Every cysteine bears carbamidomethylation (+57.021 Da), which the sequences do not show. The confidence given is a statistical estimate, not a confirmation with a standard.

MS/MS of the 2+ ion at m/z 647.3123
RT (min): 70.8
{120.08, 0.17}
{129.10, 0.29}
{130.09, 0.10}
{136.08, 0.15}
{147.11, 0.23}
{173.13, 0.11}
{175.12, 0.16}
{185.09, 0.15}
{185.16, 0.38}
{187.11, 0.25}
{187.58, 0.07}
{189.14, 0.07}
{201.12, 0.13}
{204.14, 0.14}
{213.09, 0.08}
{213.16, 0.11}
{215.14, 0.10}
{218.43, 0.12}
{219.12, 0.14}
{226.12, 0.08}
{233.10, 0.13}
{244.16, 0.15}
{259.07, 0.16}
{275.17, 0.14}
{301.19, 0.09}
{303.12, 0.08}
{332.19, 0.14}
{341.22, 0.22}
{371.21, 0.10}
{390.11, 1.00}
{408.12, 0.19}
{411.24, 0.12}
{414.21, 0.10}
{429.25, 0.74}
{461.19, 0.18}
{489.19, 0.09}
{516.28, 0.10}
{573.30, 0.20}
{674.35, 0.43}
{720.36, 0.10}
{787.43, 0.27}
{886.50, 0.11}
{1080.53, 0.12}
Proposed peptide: EM[+15.9949]MVITGSPGAGK 75% or EMM[+15.9949]VITGSPGAGK 20%
These differ only in where the modification sits.
Species: Aspergillus fumigatus
Peak labels for the leading candidate:
390.11: b(3)-H2O
429.25: y(5)
674.35: y(8)
185.16: int VI-CO
129.10: y(1)-H2O
787.43: y(9)
187.11: y(2)-NH3
147.11: y(1)
573.30: y(7)
408.12: b(3)
259.07: b(2)-H2O
185.09: int SP
332.19: y(4)
204.14: y(2)
275.17: y(3)
886.50: y(10)
213.16: int VI
516.28: y(6)
215.14: int IT
130.09: y(1)-NH3
489.19: b(4)-H2O
226.12: int PGA
213.09: b(2)-CH4SO

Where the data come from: Sample from Aspergillus fumigatus CEA10. Recorded for this sample: strain: CEA10; extract: SDS buffer extract. Proteolysis: trypsin. Run on Q Exactive HF.